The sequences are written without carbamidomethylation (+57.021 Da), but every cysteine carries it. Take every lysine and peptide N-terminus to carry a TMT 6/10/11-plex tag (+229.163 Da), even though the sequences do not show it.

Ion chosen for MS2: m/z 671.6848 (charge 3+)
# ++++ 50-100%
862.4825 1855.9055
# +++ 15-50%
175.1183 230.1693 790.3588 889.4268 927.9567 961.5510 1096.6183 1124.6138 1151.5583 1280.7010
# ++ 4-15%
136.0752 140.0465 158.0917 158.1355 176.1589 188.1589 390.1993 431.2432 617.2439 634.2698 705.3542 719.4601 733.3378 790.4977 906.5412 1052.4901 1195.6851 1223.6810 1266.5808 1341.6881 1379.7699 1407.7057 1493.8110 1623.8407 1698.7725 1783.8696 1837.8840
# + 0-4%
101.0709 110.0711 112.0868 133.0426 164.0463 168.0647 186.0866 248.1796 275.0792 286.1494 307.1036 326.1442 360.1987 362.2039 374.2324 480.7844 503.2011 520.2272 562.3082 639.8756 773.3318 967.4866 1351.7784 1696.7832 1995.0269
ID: CKDVYVGVNCGQR
ID confidence: confident
Error: -0.6 ppm | Cleavages seen: 11 of 12 | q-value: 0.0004 | Source protein: Integrin beta (NEMVEDRAFT_v1g91193, A7RRW0) | Residues: 535-547 | Species: Nematostella vectensis | Measured neutral mass: 2012.033 Da | Order taken from the database: G11-Q12
Assignments:
  175.1183 y1+ +R
  360.1987 y3+ +GQ
  520.2272 y4+ +C
  634.2698 y5+ +N
  733.3378 y6+ +V
  790.3588 y7+ +G
  889.4268 y8+ +V
  1052.4901 y9+ +Y
  1151.5583 y10+ +V
  1266.5808 y11+ +D
  1623.8407 y12+ +K
  390.1993 b1+ +C
  374.2324 b2++ +K
  862.4825 b3+ +D
  961.5510 b4+ +V
  1124.6138 b5+ +Y
  1223.6810 b6+ +V
  1280.7010 b7+ +G
  1379.7699 b8+ +V
  1493.8110 b9+ +N
  158.0917 y1-NH3+
  286.1494 y2-NH3+
  503.2011 y4-NH3+
  617.2439 y5-NH3+
  773.3318 y7-NH3+
  362.2039 a1+
  719.4601 a2+
  1096.6183 a5+
  1195.6851 a6+
  1351.7784 a8+
  186.0866 internal GQ
  275.0792 internal NC
  101.0709 immonium Q
  112.0868 immonium R-NH3
  133.0426 immonium C(cam)
  136.0752 immonium Y
  230.1693 cleaved tag

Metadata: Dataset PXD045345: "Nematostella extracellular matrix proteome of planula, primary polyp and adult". The analysed material came from Nematostella vectensis. Experimental condition: material: decellularized mesoglea (extracellular matrix). Enzyme: trypsin. The instrument used was Q Exactive.